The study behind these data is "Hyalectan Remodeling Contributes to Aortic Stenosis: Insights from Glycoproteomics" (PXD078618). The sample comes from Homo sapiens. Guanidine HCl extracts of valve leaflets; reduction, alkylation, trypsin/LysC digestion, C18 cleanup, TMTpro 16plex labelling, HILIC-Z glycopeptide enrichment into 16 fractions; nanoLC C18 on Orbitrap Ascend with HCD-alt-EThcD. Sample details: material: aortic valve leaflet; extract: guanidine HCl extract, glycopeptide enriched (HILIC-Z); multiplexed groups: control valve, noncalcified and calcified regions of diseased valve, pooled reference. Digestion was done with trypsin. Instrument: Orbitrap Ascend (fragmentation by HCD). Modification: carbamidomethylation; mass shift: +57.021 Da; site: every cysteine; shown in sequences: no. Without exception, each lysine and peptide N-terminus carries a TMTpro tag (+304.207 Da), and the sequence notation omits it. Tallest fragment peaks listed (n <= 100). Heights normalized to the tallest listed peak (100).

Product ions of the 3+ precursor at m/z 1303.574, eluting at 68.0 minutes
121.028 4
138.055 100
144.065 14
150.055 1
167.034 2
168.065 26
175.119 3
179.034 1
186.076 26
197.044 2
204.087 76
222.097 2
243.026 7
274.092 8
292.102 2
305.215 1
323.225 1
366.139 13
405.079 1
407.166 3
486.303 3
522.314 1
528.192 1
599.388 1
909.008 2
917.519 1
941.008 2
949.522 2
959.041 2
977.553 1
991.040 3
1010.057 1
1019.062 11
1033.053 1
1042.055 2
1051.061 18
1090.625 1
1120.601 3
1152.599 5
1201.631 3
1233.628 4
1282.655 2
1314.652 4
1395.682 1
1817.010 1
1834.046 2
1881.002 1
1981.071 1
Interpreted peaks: {"138.055": "HexNAc fragment", "204.087": "HexNAc", "186.076": "HexNAc-H2O", "168.065": "HexNAc-2H2O", "1051.061": "Y1(2+)", "144.065": "HexNAc fragment", "366.139": "HexHexNAc", "1152.599": "b8", "1233.628": "Y3(2+)", "1314.652": "Y4(2+)", "486.303": "y4", "175.119": "y1", "949.522": "Y0(2+)", "528.192": "Hex2HexNAc", "1090.625": "y10", "1395.682": "Y5(2+)", "599.388": "y5", "305.215": "cleaved tag"}
Putative IDs:
1) M[Oxidation]IENGSLSFLPTLR plus an N-glycan near 2011 Da; its composition is open (prob. 0.90)
Neutral mass: 3907.700 Da